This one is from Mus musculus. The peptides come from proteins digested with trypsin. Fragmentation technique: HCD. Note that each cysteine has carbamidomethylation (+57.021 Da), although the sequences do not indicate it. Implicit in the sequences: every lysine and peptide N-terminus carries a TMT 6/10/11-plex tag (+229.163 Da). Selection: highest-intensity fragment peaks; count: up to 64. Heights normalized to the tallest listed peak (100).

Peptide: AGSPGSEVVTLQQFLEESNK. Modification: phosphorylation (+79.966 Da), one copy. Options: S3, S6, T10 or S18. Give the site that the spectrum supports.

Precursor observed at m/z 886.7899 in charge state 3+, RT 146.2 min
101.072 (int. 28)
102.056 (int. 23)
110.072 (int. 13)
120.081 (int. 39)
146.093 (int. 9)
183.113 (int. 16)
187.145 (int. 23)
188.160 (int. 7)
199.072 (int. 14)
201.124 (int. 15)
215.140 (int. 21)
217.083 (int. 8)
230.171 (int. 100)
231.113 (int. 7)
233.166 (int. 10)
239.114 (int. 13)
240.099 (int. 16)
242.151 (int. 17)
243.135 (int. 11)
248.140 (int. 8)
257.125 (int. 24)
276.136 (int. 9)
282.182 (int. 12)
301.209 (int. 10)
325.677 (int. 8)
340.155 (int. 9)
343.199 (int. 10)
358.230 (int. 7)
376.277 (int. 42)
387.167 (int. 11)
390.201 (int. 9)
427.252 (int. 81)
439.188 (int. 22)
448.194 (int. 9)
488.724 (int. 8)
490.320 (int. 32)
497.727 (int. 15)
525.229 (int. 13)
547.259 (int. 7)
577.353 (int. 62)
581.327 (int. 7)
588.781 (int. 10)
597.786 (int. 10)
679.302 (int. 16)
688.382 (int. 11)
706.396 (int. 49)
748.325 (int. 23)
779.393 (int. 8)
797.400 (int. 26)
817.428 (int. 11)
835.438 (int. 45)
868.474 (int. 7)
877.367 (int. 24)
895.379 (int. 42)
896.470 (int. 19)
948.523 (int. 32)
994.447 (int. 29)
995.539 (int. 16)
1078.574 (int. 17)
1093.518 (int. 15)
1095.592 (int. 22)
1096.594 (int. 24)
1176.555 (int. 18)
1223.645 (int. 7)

The modification is located at S3, i.e. AGS[Phospho]PGSEVVTLQQFLEESNK. Judged by b3 at 525.229 and b5 at 679.302, the fit is to S3 and not to S6. With the modification on S3 there is a fit to b5 at 679.302, b7 at 895.379 and b8 at 994.447; with it on T10 there is not. Ion(s) y3 at 577.353, y4 at 706.396 and y5 at 835.438: match for S3, no match for S18.

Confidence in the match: 99%
Labelled peaks: imm(Q) = 101.07, imm(E) = 102.06, imm(F) = 120.08, int VT-18 = 183.11, int TL-28 = 187.15, int SE-18 = 199.07, int VT = 201.12, int TL = 215.14, int SE = 217.08, whole tag = 230.17, int LQ = 242.15, int LE = 243.14, int QF-28 = 248.14, int QQ = 257.13, int QF = 276.14, b1 = 301.21, int TLQ = 343.20, b2 = 358.23, y1 = 376.28, int FLE = 390.20, b3-98 = 427.25, y2 = 490.32, b3 = 525.23, y3 = 577.35, b5-98 = 581.33, b5 = 679.30, y4-18 = 688.38, y4 = 706.40, b6-18 = 748.33, b7-98 = 797.40, y5-18 = 817.43, y5 = 835.44, b7-18 = 877.37, b7 = 895.38, b8-98 = 896.47, y6 = 948.52, b8 = 994.45, b9-98 = 995.54, y7-17 = 1078.57, b9 = 1093.52, y7 = 1095.59, b10-98 = 1096.59, b10-18 = 1176.56, y8 = 1223.65